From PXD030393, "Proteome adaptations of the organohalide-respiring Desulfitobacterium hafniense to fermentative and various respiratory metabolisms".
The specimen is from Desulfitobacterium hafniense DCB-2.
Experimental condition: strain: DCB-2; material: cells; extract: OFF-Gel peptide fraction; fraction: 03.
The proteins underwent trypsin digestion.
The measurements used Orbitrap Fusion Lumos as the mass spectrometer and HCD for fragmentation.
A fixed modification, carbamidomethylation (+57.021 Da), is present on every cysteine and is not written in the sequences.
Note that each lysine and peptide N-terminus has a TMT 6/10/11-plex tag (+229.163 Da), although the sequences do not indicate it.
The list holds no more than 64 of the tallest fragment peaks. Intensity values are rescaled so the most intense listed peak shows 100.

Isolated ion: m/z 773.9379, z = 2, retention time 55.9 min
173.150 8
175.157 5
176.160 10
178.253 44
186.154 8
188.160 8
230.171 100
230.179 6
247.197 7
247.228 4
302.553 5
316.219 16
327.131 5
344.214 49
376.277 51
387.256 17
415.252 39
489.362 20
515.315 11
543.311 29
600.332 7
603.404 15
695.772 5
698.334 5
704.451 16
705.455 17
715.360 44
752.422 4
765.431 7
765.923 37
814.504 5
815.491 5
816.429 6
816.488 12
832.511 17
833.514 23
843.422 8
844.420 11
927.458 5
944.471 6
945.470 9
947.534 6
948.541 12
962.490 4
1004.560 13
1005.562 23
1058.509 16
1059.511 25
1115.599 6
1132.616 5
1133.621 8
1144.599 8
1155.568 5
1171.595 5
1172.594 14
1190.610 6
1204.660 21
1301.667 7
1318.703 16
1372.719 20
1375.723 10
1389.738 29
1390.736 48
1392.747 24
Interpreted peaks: 376.277 (y1) | 489.362 (y2) | 603.404 (y3) | 704.451 (y4) | 832.511 (y5) | 947.534 (y6) | 1004.560 (y7) | 1132.616 (y8) | 344.214 (b1) | 415.252 (b2) | 543.311 (b3) | 600.332 (b4) | 715.360 (b5) | 843.422 (b6) | 944.471 (b7) | 1058.509 (b8) | 1171.595 (b9) | 814.504 (y5-H2O) | 815.491 (y5-NH3) | 1115.599 (y8-NH3) | 698.334 (b5-NH3) | 316.219 (a1) | 387.256 (a2) | 515.315 (a3) | 230.171 (cleaved tag)
Best hit: NAQGDQTNLK
ID confidence: 99%
Competing matches: none
Chemical formula: C59[13C]8H113N17[15N]2O22 | Monoisotopic mass: 1545.8517 Da | Error: +6.2 ppm | Intensity explained: 49% | Backbone bonds with an ion: 9 of 9 | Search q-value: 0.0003 | Measured neutral mass: 1545.861 Da